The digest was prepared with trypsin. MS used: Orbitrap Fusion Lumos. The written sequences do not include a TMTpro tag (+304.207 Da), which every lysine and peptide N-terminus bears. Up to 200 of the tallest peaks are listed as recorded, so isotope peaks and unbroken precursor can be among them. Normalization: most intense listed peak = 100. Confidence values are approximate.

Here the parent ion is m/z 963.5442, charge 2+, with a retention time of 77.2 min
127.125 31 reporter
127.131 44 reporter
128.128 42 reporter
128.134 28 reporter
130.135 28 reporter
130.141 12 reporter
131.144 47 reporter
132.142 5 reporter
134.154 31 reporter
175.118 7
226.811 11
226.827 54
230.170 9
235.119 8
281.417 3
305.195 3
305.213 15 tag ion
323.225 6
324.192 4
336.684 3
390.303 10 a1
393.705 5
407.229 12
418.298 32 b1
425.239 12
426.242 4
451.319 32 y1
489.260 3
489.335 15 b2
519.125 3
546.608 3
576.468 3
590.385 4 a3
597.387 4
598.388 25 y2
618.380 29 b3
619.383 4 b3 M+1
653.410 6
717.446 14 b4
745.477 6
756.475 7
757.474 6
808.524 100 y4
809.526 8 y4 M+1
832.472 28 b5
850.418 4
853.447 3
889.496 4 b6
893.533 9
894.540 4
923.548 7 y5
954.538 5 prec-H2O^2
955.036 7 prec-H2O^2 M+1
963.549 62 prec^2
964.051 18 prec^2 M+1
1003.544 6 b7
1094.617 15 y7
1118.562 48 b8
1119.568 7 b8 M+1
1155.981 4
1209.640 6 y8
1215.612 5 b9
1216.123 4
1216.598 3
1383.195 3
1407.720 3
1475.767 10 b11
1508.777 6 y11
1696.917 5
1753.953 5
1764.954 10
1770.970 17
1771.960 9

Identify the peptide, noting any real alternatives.
IAEVDGNDPLFK - 99%

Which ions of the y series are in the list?
y1, y2, y4, y5, y7, y8 and y11.

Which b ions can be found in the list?
b1, b2, b3, b4, b5, b6, b7, b8, b9 and b11.